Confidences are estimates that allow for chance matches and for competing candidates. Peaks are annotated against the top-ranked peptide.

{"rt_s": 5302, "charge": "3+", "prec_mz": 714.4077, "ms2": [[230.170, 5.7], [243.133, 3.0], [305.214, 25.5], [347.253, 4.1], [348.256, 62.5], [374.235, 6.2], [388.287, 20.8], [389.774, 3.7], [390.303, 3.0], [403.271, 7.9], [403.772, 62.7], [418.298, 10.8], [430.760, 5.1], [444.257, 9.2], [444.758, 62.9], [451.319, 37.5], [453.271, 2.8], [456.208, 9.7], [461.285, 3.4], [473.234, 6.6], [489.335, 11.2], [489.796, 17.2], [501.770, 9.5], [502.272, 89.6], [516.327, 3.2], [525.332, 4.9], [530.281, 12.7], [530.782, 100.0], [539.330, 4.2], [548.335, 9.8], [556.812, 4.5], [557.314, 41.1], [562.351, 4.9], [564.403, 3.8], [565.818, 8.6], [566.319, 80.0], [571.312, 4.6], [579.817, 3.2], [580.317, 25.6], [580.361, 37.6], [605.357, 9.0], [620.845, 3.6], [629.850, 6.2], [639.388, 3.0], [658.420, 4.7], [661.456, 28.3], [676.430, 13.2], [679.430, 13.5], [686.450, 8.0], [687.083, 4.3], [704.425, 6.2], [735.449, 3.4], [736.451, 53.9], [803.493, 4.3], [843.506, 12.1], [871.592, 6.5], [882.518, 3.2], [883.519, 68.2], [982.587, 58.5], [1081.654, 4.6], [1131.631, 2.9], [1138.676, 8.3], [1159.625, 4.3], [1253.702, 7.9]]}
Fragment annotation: 305.214 whole tag, 444.758 b2^2, 451.319 y1, 456.208 b1, 502.272 b3^2, 530.782 b4^2, 548.335 internal K(tmtpro)D, 562.351 y2-18, 571.312 b5-18^2, 580.317 b5^2, 580.361 y2, 605.357 internal K(tmtpro)DG, 620.845 b6-18^2, 629.850 b6^2, 679.430 y3, 704.425 internal K(tmtpro)DGV, 736.451 y4, 843.506 y10^2, 883.519 y5, 982.587 y6, 1081.654 y7, 1131.631 a5, 1138.676 y8, 1159.625 b5, 1253.702 y9
Candidates:
1. (tmtpro)-C(triox)K(tmtpro)DGVVFGVEK(tmtpro): probable, 90%
PTMs: a TMTpro tag on the N-terminus, trioxidation on C1, a TMTpro tag on K2 and a TMTpro tag on K11
Calculated monoisotopic mass: 2140.2020 Da
Bond coverage: 10 of 10
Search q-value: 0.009
Residues whose order the peaks leave open: none

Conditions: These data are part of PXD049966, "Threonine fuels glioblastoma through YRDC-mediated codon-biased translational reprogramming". The sample derives from Homo sapiens. Sample conditions: strain: GSC456; material: glioblastoma stem cells; health: glioblastoma; fraction: 04. Enzyme used for proteolysis: trypsin. Instrument used: Orbitrap Fusion Lumos. Fragmentation used: HCD.